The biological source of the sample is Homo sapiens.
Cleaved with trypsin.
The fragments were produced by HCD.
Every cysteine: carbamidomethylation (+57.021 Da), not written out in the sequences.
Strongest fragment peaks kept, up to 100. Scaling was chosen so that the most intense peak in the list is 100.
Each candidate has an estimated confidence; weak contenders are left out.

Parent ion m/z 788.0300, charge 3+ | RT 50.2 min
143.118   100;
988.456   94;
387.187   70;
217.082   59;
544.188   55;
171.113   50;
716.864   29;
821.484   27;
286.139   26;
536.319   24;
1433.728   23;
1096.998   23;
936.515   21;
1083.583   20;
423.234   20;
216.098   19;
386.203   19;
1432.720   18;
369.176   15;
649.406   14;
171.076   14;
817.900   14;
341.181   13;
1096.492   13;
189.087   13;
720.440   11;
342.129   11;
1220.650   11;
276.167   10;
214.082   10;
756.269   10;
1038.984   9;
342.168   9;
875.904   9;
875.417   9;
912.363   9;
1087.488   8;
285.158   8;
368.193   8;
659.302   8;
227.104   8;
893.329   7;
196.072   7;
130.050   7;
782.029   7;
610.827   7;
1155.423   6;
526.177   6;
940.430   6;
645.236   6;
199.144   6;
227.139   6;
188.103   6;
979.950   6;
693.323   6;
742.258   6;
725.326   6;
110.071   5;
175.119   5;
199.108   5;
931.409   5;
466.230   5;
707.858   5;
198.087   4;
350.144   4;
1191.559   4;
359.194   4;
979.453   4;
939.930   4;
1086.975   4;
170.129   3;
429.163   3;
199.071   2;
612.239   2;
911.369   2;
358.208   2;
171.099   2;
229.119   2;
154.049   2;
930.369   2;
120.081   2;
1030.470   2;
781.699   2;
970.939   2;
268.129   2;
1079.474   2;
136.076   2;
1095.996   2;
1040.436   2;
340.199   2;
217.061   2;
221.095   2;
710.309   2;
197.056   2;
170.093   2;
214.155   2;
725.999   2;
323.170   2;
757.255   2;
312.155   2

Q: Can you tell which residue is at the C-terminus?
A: Arginine (R).

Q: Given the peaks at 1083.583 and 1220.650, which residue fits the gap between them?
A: With a residue mass of 137.059, histidine (H) matches the gap of 137.067.

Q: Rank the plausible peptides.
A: GLN(deam)TPEDSDPDHFDTAILFTR
Match confidence: 98%

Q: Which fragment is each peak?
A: 110.071 = immonium H | 120.081 = immonium F | 143.118 = a2 | 171.113 = b2 | 175.119 = y1 | 189.087 = int N(deam)T-CO | 199.071 = int N(deam)T-H2O | 199.108 = int TP | 217.082 = int N(deam)T | 227.104 = int PE | 229.119 = int LN(deam) | 268.129 = b3-H2O | 276.167 = y2 | 286.139 = b3 | 342.129 = int PED | 350.144 = int PDH | 359.194 = a4 | 369.176 = b4-H2O | 387.187 = b4 | 423.234 = y3 | 429.163 = int PEDS | 466.230 = b5-H2O | 536.319 = y4 | 544.188 = int PEDSD | 610.827 = y10^2+ | 612.239 = int PDHFD | 649.406 = y5 | 707.858 = y12-H2O^2+ | 716.864 = y12^2+ | 720.440 = y6 | 782.029 = p-H2O^3+ | 817.900 = y14^2+ | 821.484 = y7 | 912.363 = b9-H2O | 930.369 = b9 | 931.409 = y16-NH3^2+ | 936.515 = y8 | 939.930 = y16^2+ | 940.430 = y16^2+ M+1 | 979.453 = y17-H2O^2+ | 979.950 = y17-NH3^2+ | 988.456 = y17^2+ | 1030.470 = y18-NH3^2+ | 1038.984 = y18^2+ | 1083.583 = y9 | 1087.488 = y19-H2O^2+ | 1096.492 = y19^2+ | 1096.998 = y19^2+ M+1 | 1220.650 = y10 | 1432.720 = y12 | 1433.728 = y12 M+1